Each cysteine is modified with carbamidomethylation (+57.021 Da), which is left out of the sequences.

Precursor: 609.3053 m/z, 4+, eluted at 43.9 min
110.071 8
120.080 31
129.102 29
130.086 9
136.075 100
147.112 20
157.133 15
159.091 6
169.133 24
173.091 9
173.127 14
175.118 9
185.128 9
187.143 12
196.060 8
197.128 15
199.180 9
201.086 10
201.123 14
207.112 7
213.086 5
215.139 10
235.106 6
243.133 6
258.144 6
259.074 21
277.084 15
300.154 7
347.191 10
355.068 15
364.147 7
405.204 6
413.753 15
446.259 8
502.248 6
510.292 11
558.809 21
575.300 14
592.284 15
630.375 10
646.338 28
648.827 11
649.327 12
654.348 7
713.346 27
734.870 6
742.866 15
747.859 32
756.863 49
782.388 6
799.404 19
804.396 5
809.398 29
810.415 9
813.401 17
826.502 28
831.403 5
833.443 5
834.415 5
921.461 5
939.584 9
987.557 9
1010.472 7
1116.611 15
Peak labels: y1 147.112 | y3 347.191 | y4 446.259 | y5 575.300 | y6 646.338 | y7 809.398 | y7^2+ 405.204 | b6 654.348 | b10^2+ 592.284 | b11^2+ 648.827 | b12^2+ 713.346 | b13^2+ 756.863 | b14^2+ 813.401 | y1-H2O 129.102 | y1-NH3 130.086 | y2-H2O 258.144 | b2-NH3^2+ 120.080 | b13-H2O^2+ 747.859 | b14-H2O^2+ 804.396 | VP-CO internal 169.133 | AE-CO internal 173.091 | SI-CO internal 173.127 | VP internal 197.128 | AE internal 201.086 | SI internal 201.123 | YA-CO internal 207.112 | EL-CO internal 215.139 | YA internal 235.106 | EL internal 243.133 | AEV internal 300.154 | YAE internal 364.147 | Y immonium 136.075 | b11^2+ iso1 649.327
Match: VRVPSDDREELESIYAEVAEK
Chance of being right: 99%
Modifications: none | Elemental formula: C104H168N28O39 | Theoretical neutral mass: 2433.2023 Da | Precursor error: -4.2 ppm | Share of listed intensity explained: 63% | Backbone bonds with an ion: 11 of 20 | Precursor neutral mass: 2433.192 Da

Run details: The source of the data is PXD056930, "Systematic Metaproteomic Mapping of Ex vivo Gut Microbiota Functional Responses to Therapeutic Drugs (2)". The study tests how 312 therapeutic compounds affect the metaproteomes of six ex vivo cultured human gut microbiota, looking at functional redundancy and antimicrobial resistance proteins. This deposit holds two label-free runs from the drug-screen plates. The sample: organism: human gut metagenome; material: feces (ex vivo cultured gut microbiota). Cleavage enzyme: trypsin. The instrument in this experiment was Orbitrap Exploris 480; ions were fragmented by HCD.